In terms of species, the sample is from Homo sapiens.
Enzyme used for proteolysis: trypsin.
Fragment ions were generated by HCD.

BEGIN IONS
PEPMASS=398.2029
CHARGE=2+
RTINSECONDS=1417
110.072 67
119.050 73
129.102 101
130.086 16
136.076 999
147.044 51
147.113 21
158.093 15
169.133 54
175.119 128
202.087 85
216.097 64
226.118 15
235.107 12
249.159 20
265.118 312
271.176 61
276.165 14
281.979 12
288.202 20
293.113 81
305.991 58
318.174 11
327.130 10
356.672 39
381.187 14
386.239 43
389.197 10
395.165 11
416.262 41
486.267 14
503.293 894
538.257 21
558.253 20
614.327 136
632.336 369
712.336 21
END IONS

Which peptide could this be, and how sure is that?
1. YESQLR 0.99

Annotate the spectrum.
Y immonium (136.076), y1-NH3 (158.093), y1 (175.119), internal-SQ (216.097), a2 (265.118), y2-NH3 (271.176), y2 (288.202), b2 (293.113), precursor-H2O++ (389.197), y3 (416.262), y4-NH3 (486.267), y4 (503.293), y5-H2O (614.327), y5 (632.336)